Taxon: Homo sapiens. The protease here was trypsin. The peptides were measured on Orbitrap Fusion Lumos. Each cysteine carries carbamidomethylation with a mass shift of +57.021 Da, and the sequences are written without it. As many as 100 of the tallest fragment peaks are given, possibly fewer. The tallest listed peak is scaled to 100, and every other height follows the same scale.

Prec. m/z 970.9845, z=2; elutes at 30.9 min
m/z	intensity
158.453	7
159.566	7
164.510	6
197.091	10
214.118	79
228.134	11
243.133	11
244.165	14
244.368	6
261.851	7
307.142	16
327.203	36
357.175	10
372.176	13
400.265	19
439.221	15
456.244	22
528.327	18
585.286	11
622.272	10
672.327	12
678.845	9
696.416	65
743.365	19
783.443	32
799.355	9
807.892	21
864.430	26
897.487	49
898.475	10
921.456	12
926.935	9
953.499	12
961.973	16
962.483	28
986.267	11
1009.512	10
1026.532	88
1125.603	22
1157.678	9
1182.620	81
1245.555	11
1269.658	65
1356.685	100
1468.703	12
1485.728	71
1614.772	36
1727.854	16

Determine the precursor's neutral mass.
From (m/z − 1.00728) × 2 we get 1939.954 Da.

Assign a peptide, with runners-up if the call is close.
VNLEESSGVENSPAGARPK
Match probability: 99%

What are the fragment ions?
b2-NH3 197.09, b2 214.12, NL internal 228.13, LE internal 243.13, y2 244.17, b3 327.20, NLE internal 357.18, LEE internal 372.18, y3 400.27, b4-NH3 439.22, b4 456.24, y5 528.33, b5 585.29, b6 672.33, y14++ 678.85, y7 696.42, y15++ 743.37, y8 783.44, b8-NH3 799.36, y16++ 807.89, y17++ 864.43, y9 897.49, y18++ 921.46, prec-H2O++ 961.97, prec-NH3++ 962.48, y10-NH3 1009.51, y10 1026.53, y11 1125.60, y12 1182.62, b12 1245.56, y13 1269.66, y14 1356.69, y15-NH3 1468.70, y15 1485.73, y16 1614.77, y17 1727.85

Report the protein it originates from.
Sec1 family domain-containing protein 1 (SCFD1, Q8WVM8), residues 292 to 310.

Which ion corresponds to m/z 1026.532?
The peak at m/z 1026.532 is the ion y10, which here means the last 10 residues (ENSPAGARPK), charge 1+.

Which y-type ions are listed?
y2, y3, y5, y7, y8, y9, y10, y11, y12, y13, y14, y15, y16, y17 and y18.